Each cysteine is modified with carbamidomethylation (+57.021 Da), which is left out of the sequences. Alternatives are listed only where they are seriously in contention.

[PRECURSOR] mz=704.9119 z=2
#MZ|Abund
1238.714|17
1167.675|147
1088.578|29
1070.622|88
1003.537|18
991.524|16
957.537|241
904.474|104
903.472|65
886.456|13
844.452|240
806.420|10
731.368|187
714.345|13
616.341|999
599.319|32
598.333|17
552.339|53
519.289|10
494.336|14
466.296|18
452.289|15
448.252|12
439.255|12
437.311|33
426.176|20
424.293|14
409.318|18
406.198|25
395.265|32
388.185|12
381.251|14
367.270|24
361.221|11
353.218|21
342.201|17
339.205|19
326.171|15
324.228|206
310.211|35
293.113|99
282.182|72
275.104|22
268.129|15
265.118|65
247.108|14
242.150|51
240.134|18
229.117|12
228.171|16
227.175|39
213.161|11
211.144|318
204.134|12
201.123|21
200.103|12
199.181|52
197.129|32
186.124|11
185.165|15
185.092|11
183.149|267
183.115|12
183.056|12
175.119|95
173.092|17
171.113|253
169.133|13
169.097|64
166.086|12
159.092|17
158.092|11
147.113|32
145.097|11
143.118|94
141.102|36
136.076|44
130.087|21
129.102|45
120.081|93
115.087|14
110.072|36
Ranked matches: {"VAAPLLLDPASSVR": 0.99}
Modifications: none; Chemical formula: C63H109N17O19; Precursor error: +0.5 ppm; Intensity explained: 77%; Neutral mass: 1407.809 Da
Fragment assignments:
  175.119 y1
  361.221 y3
  448.252 y4
  519.289 y5
  616.341 y6
  731.368 y7
  844.452 y8
  957.537 y9
  1070.622 y10
  1167.675 y11
  1238.714 y12
  171.113 b2
  242.150 b3
  339.205 b4
  452.289 b5
  158.092 y1-NH3
  598.333 y6-H2O
  599.319 y6-NH3
  714.345 y7-NH3
  143.118 a2
  424.293 a5
  141.102 internal-AP-CO
  169.097 internal-AP
  183.149 internal-PL-CO
  199.181 internal-LL-CO
  201.123 internal-LD-CO
  211.144 internal-PL
  227.175 internal-LL
  229.117 internal-LD
  240.134 internal-AAP
  282.182 internal-APL
  324.228 internal-PLL
  326.171 internal-LDP
  342.201 internal-LLD
  353.218 internal-AAPL
  395.265 internal-APLL
  437.311 internal-PLLL
  439.255 internal-LLDP
  552.339 internal-PLLLD

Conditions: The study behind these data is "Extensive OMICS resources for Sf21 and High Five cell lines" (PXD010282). Species listed for the study: Spodoptera frugiperda and Trichoplusia ni. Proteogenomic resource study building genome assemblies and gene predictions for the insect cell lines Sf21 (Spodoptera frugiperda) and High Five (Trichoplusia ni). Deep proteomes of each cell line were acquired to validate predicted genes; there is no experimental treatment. Sample conditions: strain: Sf21; material: cells; extract: tryptic peptides, high pH reversed-phase prefractionated; method: MaxQuant Andromeda peak list, HCD FTMS. The enzyme used for digestion was trypsin. Fragment m/z values are singly charged equivalents where a charge could be assigned, and as recorded otherwise.